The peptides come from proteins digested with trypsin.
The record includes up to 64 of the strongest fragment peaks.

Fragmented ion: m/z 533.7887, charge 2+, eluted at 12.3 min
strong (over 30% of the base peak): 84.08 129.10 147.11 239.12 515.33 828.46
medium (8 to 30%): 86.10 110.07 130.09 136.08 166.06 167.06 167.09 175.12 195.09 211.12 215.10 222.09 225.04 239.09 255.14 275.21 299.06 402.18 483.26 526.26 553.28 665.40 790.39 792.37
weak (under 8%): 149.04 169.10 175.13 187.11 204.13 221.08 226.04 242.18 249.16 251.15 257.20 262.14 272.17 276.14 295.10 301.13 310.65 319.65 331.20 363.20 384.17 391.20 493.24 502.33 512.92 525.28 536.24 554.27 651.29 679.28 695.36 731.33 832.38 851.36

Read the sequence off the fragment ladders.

The precursor is at m/z 533.7887, its charge is 2+, and its neutral mass is 1065.563 Da.

Beginning at water plus a proton (19.018), read the y ions from the C-terminus:
y1 147.11: +128.09 = K
y2 275.21: +128.10 = K
y? 502.33: +227.12 = perhaps A + R, or L/I + N, or Q + V (order unknown)
y? 665.40: +163.07 = Y
y? 828.46: +163.06 = Y
From the last y ion to the whole peptide (MH+): 238.11 = perhaps H + T (order unknown)

b ions: N-terminus first, starting mass one proton (1.007):
b2 239.12: +238.11 = perhaps H + T (order unknown)
b3 402.18: +163.06 = Y
b? 679.28: +277.10 = perhaps N + Y (order unknown)
b? 792.37: +113.09 = L/I
Subtract the last b ion from the whole peptide (MH+, less water): 256.19 = tentatively K + K

The complement of y 502.33 lies 114.03 from b 679.28: tentatively N, or G + G

What the steps support is (238.11 Da)YY(114.03 Da)LKK; they leave the rest open. L is written for L/I.

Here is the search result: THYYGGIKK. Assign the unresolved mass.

TH accounts for the 238.11 gap (calc. 238.107).
GG accounts for the 114.03 gap (calc. 114.043).
The peptide's calculated mass is 1065.561 Da.

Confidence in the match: secure, 99%
Explained peaks: 129.10 y(1)-H2O | 239.12 b(2) | 828.46 y(7) | 147.11 y(1) | 84.08 imm(K-NH3) | 110.07 imm(H) | 402.18 b(3) | 136.08 imm(Y) | 483.26 y(8)^2+ | 130.09 y(1)-NH3 | 665.40 y(6) | 275.21 y(2) | 86.10 imm(L/I) | 792.37 b(7) | 211.12 a(2) | 679.28 b(6) | 502.33 y(5) | 257.20 y(2)-H2O | 525.28 precursor-NH3^2+ | 384.17 b(3)-H2O | 651.29 a(6) | 301.13 HY internal | 391.20 YGGI internal | 242.18 IK internal